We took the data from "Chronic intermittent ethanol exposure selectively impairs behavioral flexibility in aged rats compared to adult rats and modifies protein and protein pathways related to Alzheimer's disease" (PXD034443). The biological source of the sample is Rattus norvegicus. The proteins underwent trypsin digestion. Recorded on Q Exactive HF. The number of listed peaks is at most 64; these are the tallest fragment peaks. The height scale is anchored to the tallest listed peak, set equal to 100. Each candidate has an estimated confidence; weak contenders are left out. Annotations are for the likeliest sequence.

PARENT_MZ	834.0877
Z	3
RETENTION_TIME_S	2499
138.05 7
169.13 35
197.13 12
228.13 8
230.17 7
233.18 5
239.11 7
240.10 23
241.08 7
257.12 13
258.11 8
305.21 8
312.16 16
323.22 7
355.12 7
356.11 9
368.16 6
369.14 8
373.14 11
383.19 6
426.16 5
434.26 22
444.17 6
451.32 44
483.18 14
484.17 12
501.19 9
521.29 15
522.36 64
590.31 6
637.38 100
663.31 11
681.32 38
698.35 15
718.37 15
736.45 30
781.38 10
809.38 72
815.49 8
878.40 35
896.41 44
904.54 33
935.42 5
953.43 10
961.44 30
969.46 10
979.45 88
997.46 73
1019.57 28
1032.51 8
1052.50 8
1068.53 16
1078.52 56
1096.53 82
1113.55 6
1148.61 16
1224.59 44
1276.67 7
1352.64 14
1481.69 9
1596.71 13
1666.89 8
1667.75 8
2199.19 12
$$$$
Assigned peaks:
451.32 → y1 +K[+304.2071]
522.36 → y2 +A
637.38 → y3 +D
736.45 → y4 +V
904.54 → y6 +AP
1019.57 → y7 +D
1148.61 → y8 +E
1276.67 → y9 +Q
434.26 → b1 +[+304.2071]-E
521.29 → b2 +S
681.32 → b3 +C[+57.0215]
809.38 → b4 +Q
896.41 → b5 +S
997.46 → b6 +T
1096.53 → b7 +V
1224.59 → b8 +Q
1352.64 → b9 +Q
1481.69 → b10 +E
1596.71 → b11 +D
1667.75 → b12 +A
815.49 → y5-18
663.31 → b3-18
878.40 → b5-18
979.45 → b6-18
1078.52 → b7-18
781.38 → a4
969.46 → a6
1068.53 → a7
169.13 → int. PV-28
197.13 → int. PV
228.13 → int. VQ
240.10 → int. QE-18
257.12 → int. QQ
258.11 → int. QE
312.16 → int. PVD
355.12 → int. QED-18
373.14 → int. QED
383.19 → int. DAPV
444.17 → int. QEDA
501.19 → int. QQED
305.21 → whole tag
Top hit: [+304.2071]-ESC[+57.0215]QSTVQQEDAPVDAK[+304.2071]
Certainty: confident, 99%
PTMs: a TMTpro tag on the N-terminus, carbamidomethylation on C3 and a TMTpro tag on K17
Elemental formula: C91[13C]14H172N24[15N]4O39S
Mass error: +0.2 ppm
Explained intensity: 84%
Precursor neutral mass: 2499.241 Da